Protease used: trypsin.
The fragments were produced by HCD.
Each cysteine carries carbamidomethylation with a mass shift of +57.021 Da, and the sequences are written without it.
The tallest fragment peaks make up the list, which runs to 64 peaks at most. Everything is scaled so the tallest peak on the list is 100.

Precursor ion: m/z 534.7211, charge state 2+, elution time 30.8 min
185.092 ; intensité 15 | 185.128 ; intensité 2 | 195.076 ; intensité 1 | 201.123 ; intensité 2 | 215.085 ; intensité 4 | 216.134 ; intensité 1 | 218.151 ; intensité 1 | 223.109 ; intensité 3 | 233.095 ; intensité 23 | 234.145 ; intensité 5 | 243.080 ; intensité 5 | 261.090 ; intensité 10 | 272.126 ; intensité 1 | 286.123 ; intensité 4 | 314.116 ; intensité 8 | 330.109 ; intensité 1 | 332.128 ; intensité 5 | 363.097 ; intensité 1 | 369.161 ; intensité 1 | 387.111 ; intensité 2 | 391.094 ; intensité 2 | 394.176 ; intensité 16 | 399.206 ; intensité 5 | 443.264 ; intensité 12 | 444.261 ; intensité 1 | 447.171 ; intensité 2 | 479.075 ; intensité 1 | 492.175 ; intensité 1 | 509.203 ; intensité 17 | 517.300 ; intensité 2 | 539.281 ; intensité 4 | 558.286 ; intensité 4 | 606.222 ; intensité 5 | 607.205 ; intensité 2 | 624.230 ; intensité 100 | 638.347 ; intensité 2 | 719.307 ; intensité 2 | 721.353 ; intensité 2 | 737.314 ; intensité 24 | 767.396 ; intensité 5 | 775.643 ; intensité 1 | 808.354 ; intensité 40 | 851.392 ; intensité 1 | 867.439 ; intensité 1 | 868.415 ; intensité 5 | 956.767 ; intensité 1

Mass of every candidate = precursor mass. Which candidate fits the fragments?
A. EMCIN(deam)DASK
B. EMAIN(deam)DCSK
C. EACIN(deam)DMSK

B

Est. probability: 99%
Labelled peaks: 185.128 -> internal AI; 216.134 -> y_2-H2O; 233.095 -> a_2; 234.145 -> y_2; 243.080 -> b_2-H2O; 261.090 -> b_2; 314.116 -> b_3-H2O; 332.128 -> b_3; 363.097 -> internal DCS; 369.161 -> y_6++; 391.094 -> internal N(deam)DC; 394.176 -> y_3; 492.175 -> y_4-NH3; 509.203 -> y_4; 606.222 -> y_5-H2O; 607.205 -> y_5-NH3; 624.230 -> y_5; 719.307 -> y_6-H2O; 737.314 -> y_6; 808.354 -> y_7